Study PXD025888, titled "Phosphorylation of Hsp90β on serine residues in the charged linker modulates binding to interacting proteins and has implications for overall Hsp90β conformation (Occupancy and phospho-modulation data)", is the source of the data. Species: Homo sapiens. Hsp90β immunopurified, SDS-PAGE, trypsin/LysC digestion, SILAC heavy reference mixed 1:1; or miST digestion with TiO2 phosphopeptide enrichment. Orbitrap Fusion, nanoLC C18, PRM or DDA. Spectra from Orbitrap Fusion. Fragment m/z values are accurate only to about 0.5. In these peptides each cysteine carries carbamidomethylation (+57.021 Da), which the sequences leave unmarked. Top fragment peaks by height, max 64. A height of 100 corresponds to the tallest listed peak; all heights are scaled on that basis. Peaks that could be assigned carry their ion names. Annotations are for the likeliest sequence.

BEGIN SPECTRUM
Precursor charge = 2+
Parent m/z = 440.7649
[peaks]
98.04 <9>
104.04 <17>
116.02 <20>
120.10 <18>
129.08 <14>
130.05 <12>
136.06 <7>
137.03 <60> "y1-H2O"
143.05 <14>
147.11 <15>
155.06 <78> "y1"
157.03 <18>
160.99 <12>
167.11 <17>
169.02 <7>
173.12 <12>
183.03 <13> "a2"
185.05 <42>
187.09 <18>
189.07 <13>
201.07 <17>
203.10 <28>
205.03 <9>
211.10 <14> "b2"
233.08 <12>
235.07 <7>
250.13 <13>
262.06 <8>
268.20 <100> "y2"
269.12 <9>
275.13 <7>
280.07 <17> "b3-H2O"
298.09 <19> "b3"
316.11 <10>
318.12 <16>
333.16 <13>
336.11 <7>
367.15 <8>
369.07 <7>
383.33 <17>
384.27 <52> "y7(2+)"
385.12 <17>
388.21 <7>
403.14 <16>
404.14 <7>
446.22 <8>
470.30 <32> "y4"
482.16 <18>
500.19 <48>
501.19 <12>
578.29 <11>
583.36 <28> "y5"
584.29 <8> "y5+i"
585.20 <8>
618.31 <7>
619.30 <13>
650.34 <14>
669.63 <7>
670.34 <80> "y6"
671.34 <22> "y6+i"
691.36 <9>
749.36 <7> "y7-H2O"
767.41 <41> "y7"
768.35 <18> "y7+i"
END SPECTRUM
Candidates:
#1 IPSISDLK(+8.01), probability 99%
Mass error: -0.5 ppm
Intensity explained: 47%
Bonds covered: 6 of 7
Measured neutral mass: 879.515 Da